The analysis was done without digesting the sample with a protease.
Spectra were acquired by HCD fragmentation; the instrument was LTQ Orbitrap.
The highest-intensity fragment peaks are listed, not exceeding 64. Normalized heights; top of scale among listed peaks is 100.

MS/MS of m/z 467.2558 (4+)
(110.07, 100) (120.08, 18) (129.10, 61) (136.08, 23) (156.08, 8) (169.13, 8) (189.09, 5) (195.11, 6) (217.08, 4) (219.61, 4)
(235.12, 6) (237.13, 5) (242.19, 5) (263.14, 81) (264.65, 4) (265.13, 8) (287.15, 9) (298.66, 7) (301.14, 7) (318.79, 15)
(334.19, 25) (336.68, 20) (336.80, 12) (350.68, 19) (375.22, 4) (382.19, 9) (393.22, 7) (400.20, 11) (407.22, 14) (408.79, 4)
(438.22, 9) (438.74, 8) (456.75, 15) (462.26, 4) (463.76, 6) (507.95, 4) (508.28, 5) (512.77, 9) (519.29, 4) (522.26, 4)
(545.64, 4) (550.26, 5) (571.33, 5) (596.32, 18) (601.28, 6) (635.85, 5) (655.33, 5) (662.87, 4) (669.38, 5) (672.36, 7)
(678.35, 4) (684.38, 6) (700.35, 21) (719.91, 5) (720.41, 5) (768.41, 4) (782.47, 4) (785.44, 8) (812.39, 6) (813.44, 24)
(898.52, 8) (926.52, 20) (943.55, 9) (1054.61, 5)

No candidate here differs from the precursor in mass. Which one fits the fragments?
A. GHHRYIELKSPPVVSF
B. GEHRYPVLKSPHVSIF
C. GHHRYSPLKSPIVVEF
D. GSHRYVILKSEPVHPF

D fits best. Matching b and y ions: 0 for A, 0 for B, 0 for C and 19 for D.

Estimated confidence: 99%
Annotated peaks: 110.07 = imm(H); 120.08 = imm(F); 136.08 = imm(Y); 189.09 = internal SE-CO; 217.08 = internal SE; 219.61 = b_4²⁺; 235.12 = internal HP; 237.13 = internal VH; 242.19 = internal LK; 263.14 = y_2; 298.66 = y_5²⁺; 301.14 = b_5²⁺; 334.19 = internal PVH; 350.68 = b_6²⁺; 382.19 = y_3-H2O; 400.20 = y_3; 407.22 = b_7²⁺; 438.22 = b_4; 463.76 = b_8²⁺; 519.29 = b_9-NH3²⁺; 571.33 = b_10²⁺; 596.32 = y_5; 601.28 = b_5; 635.85 = b_11²⁺; 672.36 = a_6; 684.38 = b_12²⁺; 700.35 = b_6; 785.44 = a_7; 812.39 = y_7; 813.44 = b_7; 898.52 = a_8; 926.52 = b_8; 1054.61 = b_9